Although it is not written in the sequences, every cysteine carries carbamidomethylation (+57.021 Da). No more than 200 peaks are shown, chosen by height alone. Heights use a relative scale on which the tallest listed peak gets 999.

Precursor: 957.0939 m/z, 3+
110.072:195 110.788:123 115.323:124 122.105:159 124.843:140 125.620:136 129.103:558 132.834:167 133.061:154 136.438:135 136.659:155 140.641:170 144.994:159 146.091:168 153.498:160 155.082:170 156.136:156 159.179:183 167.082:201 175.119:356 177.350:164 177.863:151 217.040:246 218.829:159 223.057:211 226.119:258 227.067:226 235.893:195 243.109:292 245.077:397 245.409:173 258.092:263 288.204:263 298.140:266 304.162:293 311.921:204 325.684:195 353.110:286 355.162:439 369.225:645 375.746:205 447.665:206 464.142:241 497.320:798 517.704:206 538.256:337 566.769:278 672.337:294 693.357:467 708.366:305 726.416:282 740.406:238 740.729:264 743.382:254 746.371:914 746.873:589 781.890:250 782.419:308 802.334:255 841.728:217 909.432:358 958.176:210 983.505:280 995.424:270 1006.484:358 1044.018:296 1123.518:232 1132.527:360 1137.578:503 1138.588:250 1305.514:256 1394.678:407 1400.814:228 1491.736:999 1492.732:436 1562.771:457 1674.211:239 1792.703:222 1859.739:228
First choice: QGS[+79.9663]DEWGGPAELAPGEAGPGWQDKPPR 0.90
PTMs: phosphorylation on S3
Elemental formula: C122H178N35O44P
Calculated monoisotopic mass: 2868.2505 Da
Backbone bonds with an ion: 10 of 26
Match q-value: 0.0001
From protein: Protein Smaug homolog 2 (Samd4b, Q80XS6)
Protein positions: 170-196
Precursor neutral mass: 2868.260 Da
Fragment annotation:
y1	175.119
y3	369.225
y4	497.320
y6	740.406
y8	983.505
y10	1137.578
y13	1394.678
y14	1491.736
y14++	746.371
y15	1562.771
y15++	781.890
y21++	1044.018
int GPA	226.119
int PAE	298.140
int GPAE	355.162
y14++ isotope	746.873
y10 isotope	1138.588
y14 isotope	1492.732

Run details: Source species: Mus musculus. Sample conditions: material: cerebellar neural progenitor cells (primary culture); extract: phosphopeptides. Digestion of the proteins employed trypsin. Run on LTQ Orbitrap Elite.